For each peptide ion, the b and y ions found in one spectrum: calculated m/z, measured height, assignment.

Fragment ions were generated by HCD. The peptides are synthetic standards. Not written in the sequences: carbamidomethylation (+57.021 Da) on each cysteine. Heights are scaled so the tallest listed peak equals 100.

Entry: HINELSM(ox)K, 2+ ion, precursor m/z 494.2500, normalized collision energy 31
(251.150 100) "b2"
(147.113 73) "y1"
(737.350 48) "y6"
(381.180 35) "y3"
(850.434 25) "y7"
(294.148 23) "y2"
(694.352 15) "b6"
(369.179 11) "y6²⁺"
(365.193 8) "b3"
(312.157 8) "y5²⁺"
(841.387 8) "b7"
(347.680 4) "b6²⁺"
(304.164 4) "b5²⁺"
(247.622 1) "b4²⁺"

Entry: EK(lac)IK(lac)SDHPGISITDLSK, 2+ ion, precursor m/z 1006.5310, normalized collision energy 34
(1030.578 100) "y10"
(330.166 86) "b2"
(234.145 56) "y2"
(1369.696 34) "y13"
(443.250 33) "b3"
(347.229 31) "y3"
(563.304 31) "y5"
(982.484 26) "b7"
(147.113 24) "y1"
(1167.637 24) "y11"
(1665.833 23) "b14"
(763.420 23) "y7"
(1569.812 22) "y14"
(462.256 19) "y4"
(1336.674 18) "b11"
(933.525 16) "y9"
(1249.642 14) "b10"
(841.952 14) "y15²⁺"
(785.410 13) "y14²⁺"
(1282.664 12) "y12"
(676.388 10) "y6"
(1136.558 10) "b9"
(1778.917 8) "b15"
(1682.896 8) "y15"
(643.366 7) "b4"
(1449.758 7) "b12"
(1550.806 6) "b13"
(845.425 5) "b6"
(685.352 5) "y13²⁺"
(942.010 5) "y16²⁺"
(668.841 4) "b11²⁺"
(876.504 4) "y8"

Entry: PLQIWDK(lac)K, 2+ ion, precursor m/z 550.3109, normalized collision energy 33
(347.229 100) "y2"
(339.203 68) "b3"
(648.335 68) "y4"
(761.419 52) "y5"
(211.144 46) "b2"
(1002.562 46) "y7"
(889.478 45) "y6"
(462.256 38) "y3"
(147.113 21) "y1"
(452.287 10) "b4"
(753.393 6) "b6"
(324.671 3) "y4²⁺"

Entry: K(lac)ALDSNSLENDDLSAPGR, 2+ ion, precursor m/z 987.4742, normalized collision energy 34
(329.193 100) "y3"
(272.160 65) "b2"
(600.346 50) "y6"
(385.245 49) "b3"
(1589.704 40) "y15"
(1273.602 38) "y12"
(400.230 36) "y4"
(1073.486 35) "y10"
(1474.677 34) "y14"
(715.373 34) "y7"
(487.262 32) "y5"
(944.443 32) "y9"
(175.119 28) "y1"
(1186.570 26) "y11"
(1387.645 16) "y13"

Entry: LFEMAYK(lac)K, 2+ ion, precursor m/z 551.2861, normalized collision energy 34
(841.412 100) "y6"
(347.229 82) "y2"
(712.370 62) "y5"
(581.329 55) "y4"
(261.160 52) "b2"
(510.292 51) "y3"
(988.481 43) "y7"
(390.202 14) "b3"
(147.113 10) "y1"
(291.168 2) "y4²⁺"

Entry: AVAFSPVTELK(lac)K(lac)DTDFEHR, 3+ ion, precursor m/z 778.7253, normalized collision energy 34
(171.113 100) "b2"
(1119.506 78) "y8"
(919.390 70) "y7"
(1319.623 55) "y9"
(242.150 50) "b3"
(175.119 40) "y1"
(929.963 40) "y14²⁺"
(804.363 39) "y6"
(312.178 38) "y2"
(588.289 38) "y4"
(1432.707 36) "y10"
(1662.797 25) "y12"
(1561.749 22) "y11"
(973.479 20) "y15²⁺"
(703.316 15) "y5"
(831.902 14) "y12²⁺"
(441.220 11) "y3"
(881.436 9) "y13²⁺"
(660.315 8) "y9²⁺"
(716.857 7) "y10²⁺"
(781.378 5) "y11²⁺"
(1858.918 4) "y14"
(1761.865 3) "y13"

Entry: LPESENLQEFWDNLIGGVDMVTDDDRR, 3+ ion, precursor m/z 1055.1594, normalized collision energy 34
(838.407 100) "y15²⁺"
(331.220 97) "y2"
(175.119 58) "y1"
(504.232 58) "y8²⁺"
(1191.045 52) "y20²⁺"
(1412.646 50) "y24²⁺"
(1062.494 49) "y18²⁺"
(668.302 49) "y12²⁺"
(1127.016 44) "y19²⁺"
(561.274 42) "y4"
(670.304 40) "b6"
(1007.457 39) "y8"
(211.144 37) "b2"
(1304.608 36) "y22²⁺"
(1477.167 35) "y25²⁺"
(724.844 28) "y13²⁺"
(1247.587 28) "y21²⁺"
(895.921 27) "y16²⁺"
(988.960 27) "y17²⁺"
(446.247 24) "y3"
(281.141 19) "y4²⁺"
(340.187 19) "b3"
(223.627 18) "y3²⁺"
(781.386 16) "y14²⁺"
(389.178 14) "y6²⁺"
(1369.130 13) "y23²⁺"
(639.791 13) "y11²⁺"
(783.388 12) "b7"
(561.746 12) "y9²⁺"
(166.114 11) "y2²⁺"
(1525.693 11) "y26²⁺"
(1675.807 9) "y15"
(556.261 9) "b5"
(1335.596 8) "y12"
(1187.558 7) "b10"
(911.447 7) "b8"
(777.349 6) "y6"
(611.280 6) "y10²⁺"

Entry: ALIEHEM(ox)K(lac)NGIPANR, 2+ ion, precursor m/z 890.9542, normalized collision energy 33
(457.252 100) "y4"
(185.128 17) "b2"
(677.830 15) "y11²⁺"
(693.357 15) "b6"
(741.400 15) "y7"
(627.357 12) "y6"
(175.119 12) "y1"
(564.314 11) "b5"
(941.516 11) "y8"
(1324.657 11) "b11"
(1088.552 9) "y9"
(1217.594 9) "y10"
(1354.653 7) "y11"
(1483.696 6) "y12"
(1211.573 6) "b10"
(298.213 6) "b3"
(360.199 4) "y3"
(742.352 4) "y12²⁺"
(289.162 4) "y2"
(840.392 4) "b7"
(1040.508 4) "b8"
(798.894 3) "y13²⁺"
(1421.709 3) "b12"
(427.255 2) "b4"
(570.336 2) "y5"

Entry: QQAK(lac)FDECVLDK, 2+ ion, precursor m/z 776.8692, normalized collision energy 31
(147.113 100) "y1"
(328.162 62) "b3"
(262.140 58) "y2"
(375.224 53) "y3"
(257.124 31) "b2"
(474.292 27) "y4"
(646.303 5) "b10²⁺"
(460.211 5) "b7²⁺"
(790.373 3) "b6"

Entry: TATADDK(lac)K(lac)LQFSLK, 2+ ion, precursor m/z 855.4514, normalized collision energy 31
(173.092 100) "b2"
(494.297 67) "y4"
(735.440 63) "y6"
(347.229 54) "y3"
(935.556 53) "y7"
(1365.726 46) "y10"
(622.356 44) "y5"
(274.140 43) "b3"
(147.113 39) "y1"
(1250.699 33) "y9"
(1436.763 30) "y11"
(1135.672 26) "y8"
(260.197 21) "y2"
(1537.811 13) "y12"
(345.177 8) "b4"
(568.340 7) "y8²⁺"
(460.204 6) "b5"
(775.347 6) "b7"
(769.409 5) "y12²⁺"
(1088.547 5) "b9"
(575.231 3) "b6"
(975.463 3) "b8"
(718.885 2) "y11²⁺"
(468.282 2) "y7²⁺"
(488.235 2) "b8²⁺"
(1216.606 1) "b10"
(625.853 1) "y9²⁺"
(1363.674 1) "b11"
(683.367 1) "y10²⁺"
(1608.848 1) "y13"

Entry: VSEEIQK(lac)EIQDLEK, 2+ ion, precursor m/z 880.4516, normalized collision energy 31
(1074.568 100) "y8"
(874.452 97) "y7"
(1202.626 63) "y9"
(445.193 63) "b4"
(632.325 55) "y5"
(745.409 53) "y6"
(147.113 50) "y1"
(504.266 46) "y4"
(276.155 24) "y2"
(316.150 22) "b3"
(187.108 20) "b2"
(389.239 19) "y3"
(558.277 19) "b5"
(686.336 15) "b6"
(658.359 14) "y10²⁺"
(1315.710 14) "y10"
(1015.494 12) "b8"
(886.452 11) "b7"
(1444.753 8) "y11"
(787.401 5) "y12²⁺"
(1660.828 5) "y13"
(537.787 4) "y8²⁺"
(1573.796 4) "y12"
(601.817 3) "y9²⁺"
(722.880 3) "y11²⁺"
(1128.578 2) "b9"
(1613.791 1) "b13"
(807.399 1) "b13²⁺"